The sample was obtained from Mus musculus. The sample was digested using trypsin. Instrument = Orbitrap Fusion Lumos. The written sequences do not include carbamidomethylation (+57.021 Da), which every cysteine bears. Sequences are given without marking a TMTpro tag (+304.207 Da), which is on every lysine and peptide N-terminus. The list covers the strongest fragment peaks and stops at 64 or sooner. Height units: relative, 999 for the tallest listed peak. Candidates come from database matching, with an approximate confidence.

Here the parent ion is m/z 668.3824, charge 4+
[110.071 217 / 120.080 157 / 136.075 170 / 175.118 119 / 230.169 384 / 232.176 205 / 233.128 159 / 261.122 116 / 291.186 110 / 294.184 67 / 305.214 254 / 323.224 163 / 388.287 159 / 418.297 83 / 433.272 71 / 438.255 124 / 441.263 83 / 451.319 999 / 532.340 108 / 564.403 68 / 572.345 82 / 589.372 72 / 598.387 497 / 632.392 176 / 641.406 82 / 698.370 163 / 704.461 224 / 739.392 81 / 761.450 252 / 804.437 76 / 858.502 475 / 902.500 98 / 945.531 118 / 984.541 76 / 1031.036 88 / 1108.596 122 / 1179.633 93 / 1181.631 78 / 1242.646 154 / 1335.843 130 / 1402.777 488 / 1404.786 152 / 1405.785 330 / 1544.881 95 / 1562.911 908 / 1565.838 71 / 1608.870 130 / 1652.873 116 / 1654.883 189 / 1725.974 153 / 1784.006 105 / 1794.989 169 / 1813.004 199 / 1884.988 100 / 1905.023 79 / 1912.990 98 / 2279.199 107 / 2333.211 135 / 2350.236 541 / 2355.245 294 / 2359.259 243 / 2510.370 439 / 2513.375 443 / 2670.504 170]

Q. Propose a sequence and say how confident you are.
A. QRPSEIKDYSPYFK (prob. 99%)

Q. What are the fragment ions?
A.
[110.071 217 [?] / 120.080 157 [immonium F] / 136.075 170 [immonium Y] / 175.118 119 [?] / 230.169 384 [?] / 232.176 205 [?] / 233.128 159 [?] / 261.122 116 [?] / 291.186 110 [y2-NH3++] / 294.184 67 [?] / 305.214 254 [intact tag] / 323.224 163 [?] / 388.287 159 [?] / 418.297 83 [?] / 433.272 71 [b1+] / 438.255 124 [?] / 441.263 83 [?] / 451.319 999 [y1+] / 532.340 108 [?] / 564.403 68 [?] / 572.345 82 [b2-NH3+] / 589.372 72 [b2+] / 598.387 497 [y2+] / 632.392 176 [?] / 641.406 82 [?] / 698.370 163 [?] / 704.461 224 [?] / 739.392 81 [?] / 761.450 252 [y3+] / 804.437 76 [?] / 858.502 475 [y4+] / 902.500 98 [b5+] / 945.531 118 [y5+] / 984.541 76 [?] / 1031.036 88 [?] / 1108.596 122 [y6+] / 1179.633 93 [?] / 1181.631 78 [?] / 1242.646 154 [?] / 1335.843 130 [?] / 1402.777 488 [?] / 1404.786 152 [?] / 1405.785 330 [?] / 1544.881 95 [?] / 1562.911 908 [b8+] / 1565.838 71 [?] / 1608.870 130 [?] / 1652.873 116 [?] / 1654.883 189 [?] / 1725.974 153 [b9+] / 1784.006 105 [?] / 1794.989 169 [b10-H2O+] / 1813.004 199 [b10+] / 1884.988 100 [?] / 1905.023 79 [?] / 1912.990 98 [?] / 2279.199 107 [?] / 2333.211 135 [?] / 2350.236 541 [?] / 2355.245 294 [?] / 2359.259 243 [?] / 2510.370 439 [?] / 2513.375 443 [?] / 2670.504 170 [p+]]